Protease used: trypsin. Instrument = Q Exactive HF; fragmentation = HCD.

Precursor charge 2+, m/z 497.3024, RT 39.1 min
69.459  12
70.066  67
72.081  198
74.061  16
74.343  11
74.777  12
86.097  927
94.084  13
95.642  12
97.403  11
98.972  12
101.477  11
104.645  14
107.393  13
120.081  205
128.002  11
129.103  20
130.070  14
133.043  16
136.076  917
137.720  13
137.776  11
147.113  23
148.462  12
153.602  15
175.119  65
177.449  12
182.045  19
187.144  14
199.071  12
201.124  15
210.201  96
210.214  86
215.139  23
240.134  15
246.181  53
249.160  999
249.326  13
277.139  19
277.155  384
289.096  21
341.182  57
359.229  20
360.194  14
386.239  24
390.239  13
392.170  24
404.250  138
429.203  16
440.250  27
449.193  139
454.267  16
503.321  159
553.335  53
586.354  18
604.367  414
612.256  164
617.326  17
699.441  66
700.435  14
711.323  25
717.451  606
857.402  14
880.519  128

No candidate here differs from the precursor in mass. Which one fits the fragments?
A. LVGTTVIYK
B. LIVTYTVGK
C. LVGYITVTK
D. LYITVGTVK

LYITVGTVK, labeled D.

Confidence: very strong, 99%
Ion assignments:
mz,ion
147.113,y1
246.181,y2
404.250,y4
503.321,y5
604.367,y6
717.451,y7
359.229,y7(2+)
880.519,y8
277.155,b2
390.239,b3
129.103,y1-18
386.239,y4-18
586.354,y6-18
699.441,y7-18
249.160,a2
187.144,int(IT-28)
201.124,int(TV)
215.139,int(IT)
72.081,immonium V
74.061,immonium T
86.097,immonium L/I
136.076,immonium Y